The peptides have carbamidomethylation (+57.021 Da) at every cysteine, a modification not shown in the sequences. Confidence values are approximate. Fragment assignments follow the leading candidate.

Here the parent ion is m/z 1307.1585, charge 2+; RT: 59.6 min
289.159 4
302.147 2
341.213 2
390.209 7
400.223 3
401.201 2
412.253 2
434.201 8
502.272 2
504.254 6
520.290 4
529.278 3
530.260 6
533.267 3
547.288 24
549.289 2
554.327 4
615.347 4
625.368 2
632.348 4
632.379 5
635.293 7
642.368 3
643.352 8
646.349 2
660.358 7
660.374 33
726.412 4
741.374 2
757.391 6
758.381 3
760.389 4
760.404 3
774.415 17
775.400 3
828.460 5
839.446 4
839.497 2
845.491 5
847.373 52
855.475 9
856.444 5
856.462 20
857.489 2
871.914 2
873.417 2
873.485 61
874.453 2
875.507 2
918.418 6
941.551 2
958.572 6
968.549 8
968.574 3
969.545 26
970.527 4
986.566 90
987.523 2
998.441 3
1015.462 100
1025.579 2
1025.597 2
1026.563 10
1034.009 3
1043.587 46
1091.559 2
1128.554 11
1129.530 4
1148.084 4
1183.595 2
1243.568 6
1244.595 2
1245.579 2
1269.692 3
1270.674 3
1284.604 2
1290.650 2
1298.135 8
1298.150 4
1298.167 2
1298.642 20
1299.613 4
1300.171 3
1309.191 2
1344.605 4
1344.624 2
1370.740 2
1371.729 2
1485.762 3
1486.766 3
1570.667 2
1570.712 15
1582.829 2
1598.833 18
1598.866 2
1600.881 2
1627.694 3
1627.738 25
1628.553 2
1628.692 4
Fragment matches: y3 289.159, y4 390.209, y5 504.254, y6 635.293, y8 847.373, y9 918.418, y10 1015.462, y11 1128.554, y12 1243.568, y13 1344.624, y15 1570.712, y16 1627.738, y20²⁺ 1034.009, b4 434.201, b5 547.288, b6 660.374, b7 774.415, b8 873.485, b9 986.566, b10 1043.587, b12 1269.692, b13 1370.740, b14 1485.762, b15 1598.833, y10-NH3 998.441, b3-H2O 302.147, b5-H2O 529.278, b5-NH3 530.260, b6-H2O 642.368, b6-NH3 643.352, b7-NH3 757.391, b8-H2O 855.475, b8-NH3 856.462, b9-H2O 968.549, b9-NH3 969.545, b10-H2O 1025.579, b10-NH3 1026.563, a6 632.379, a8 845.491, a9 958.572, prec-H2O²⁺ 1298.150, prec-NH3²⁺ 1298.642, internal-ANII 412.253, b14 isotope 1486.766
Call: FTANIINVIGPETDIPAPDMNTGGR
Confidence in the match: 0.99
Other contenders: n/a
Mods: none
Molecular formula: C113H181N31O38S
Cleavages seen: 17 of 24
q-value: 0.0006
Protein match: Glutamate dehydrogenase (NEF87_004432, A0ABY6HZ48)
Residues: 128-152
Taxon: Candidatus Lokiarchaeum
Residues the ladder does not order: F1-N4, P11-E12, P18-D19, G23-R25

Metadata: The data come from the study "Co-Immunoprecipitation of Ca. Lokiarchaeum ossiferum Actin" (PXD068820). Taxonomy: Candidatus Lokiarchaeum ossiferum. The proteins were cleaved with trypsin. Instrument used: timsTOF HT.